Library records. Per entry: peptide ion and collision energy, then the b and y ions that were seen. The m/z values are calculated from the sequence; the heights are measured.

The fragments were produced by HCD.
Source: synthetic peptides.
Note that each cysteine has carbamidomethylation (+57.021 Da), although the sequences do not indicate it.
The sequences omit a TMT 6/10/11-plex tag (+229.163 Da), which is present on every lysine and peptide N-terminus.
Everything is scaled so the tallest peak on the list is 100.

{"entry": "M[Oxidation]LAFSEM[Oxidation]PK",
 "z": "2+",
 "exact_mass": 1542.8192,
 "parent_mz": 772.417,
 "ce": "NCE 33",
 "x": [376.276,377.206,473.328,490.290,561.327,620.364,836.439,924.470],
 "i": [9,36,100,18,27,9,9,9],
 "ann": ["y1","b1","y2","b2","b3","y3","y5","b6"]}

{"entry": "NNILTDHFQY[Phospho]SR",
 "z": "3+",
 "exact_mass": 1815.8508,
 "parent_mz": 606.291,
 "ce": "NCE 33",
 "x": [175.119,253.094,262.151,344.213,390.657,458.256,459.187,505.181,516.700,519.282,567.224,571.340,592.817,623.766,633.239,656.846,684.424,737.330,778.361,780.308,785.472,821.877,900.499,917.367,1032.393,1037.558,1133.441,1246.525],
 "i": [27,6,5,6,5,61,93,19,21,64,19,72,22,9,65,13,33,4,8,100,14,5,77,18,13,3,16,4],
 "ann": ["y1","y3^2+","y2","b1","y5^2+","b2","y6^2+","y3","y7^2+","b7^2+","y8^2+","b3","b8^2+","y9^2+","y4","b9^2+","b4","y11^2+","b10^2+","y5","b5","b11^2+","b6","y6","y7","b7","y8","y9"]}

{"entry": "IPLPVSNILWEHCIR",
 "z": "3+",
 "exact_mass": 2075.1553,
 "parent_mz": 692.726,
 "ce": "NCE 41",
 "x": [175.119,288.203,293.150,343.254,440.307,448.234,553.391,585.293,714.335,749.512,836.544,900.414,950.587,1013.499,1327.658],
 "i": [20,4,3,47,6,8,100,24,14,8,6,25,16,19,4],
 "ann": ["y1","y2","y4^2+","b1","b2","y3","b3","y4","y5","b5","b6","y6","b7","y7","y10"]}

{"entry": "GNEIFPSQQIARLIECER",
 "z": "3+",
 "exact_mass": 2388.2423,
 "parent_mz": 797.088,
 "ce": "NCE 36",
 "x": [175.119,287.192,304.162,401.235,464.192,488.256,523.774,530.277,580.316,593.235,643.361,706.319,751.891,785.931,790.430,800.417,819.403,842.473,873.951,887.482,899.015,930.493,963.536,974.514,995.015,1043.551,1052.036,1102.573,1108.073,1230.632],
 "i": [84,12,7,12,33,3,4,70,3,12,78,16,3,13,100,25,22,13,22,4,13,29,30,12,9,12,11,16,43,9],
 "ann": ["y1","b1","y2","b2","y3","y7^2+","y8^2+","b3","y9^2+","y4","b4","y5","y12^2+","b12^2+","b5","y13^2+","y6","b13^2+","y14^2+","b6","b14^2+","y15^2+","b15^2+","b7","y16^2+","b16^2+","y17^2+","b8","b17^2+","b9"]}

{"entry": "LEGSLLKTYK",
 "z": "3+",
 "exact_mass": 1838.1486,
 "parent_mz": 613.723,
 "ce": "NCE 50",
 "x": [343.254,376.276,472.297,529.318,539.339,616.350,640.387,729.434,842.518],
 "i": [55,52,49,36,39,100,32,55,24],
 "ann": ["b1","y1","b2","b3","y2","b4","y3","b5","b6"]}

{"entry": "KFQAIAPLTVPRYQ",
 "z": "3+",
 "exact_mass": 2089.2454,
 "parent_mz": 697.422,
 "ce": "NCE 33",
 "x": [147.076,294.218,310.140,367.752,431.781,467.300,487.277,522.795,523.842,559.360,563.294,587.428,607.887,662.362,664.429,714.953,734.497,763.410,862.555,876.494,933.592,973.547,1044.584,1046.676,1117.713,1157.668,1228.705],
 "i": [5,4,3,5,26,54,10,2,68,100,15,3,3,6,8,8,1,16,2,6,4,47,18,5,8,5,4],
 "ann": ["y1","b1^2+","y2","b2^2+","b3^2+","b4^2+","y8^2+","y9^2+","b5^2+","b6^2+","y4","b1","b7^2+","y5","b8^2+","b9^2+","b2","y6","b3","y7","b4","y8","y9","b5","b6","y10","y11"]}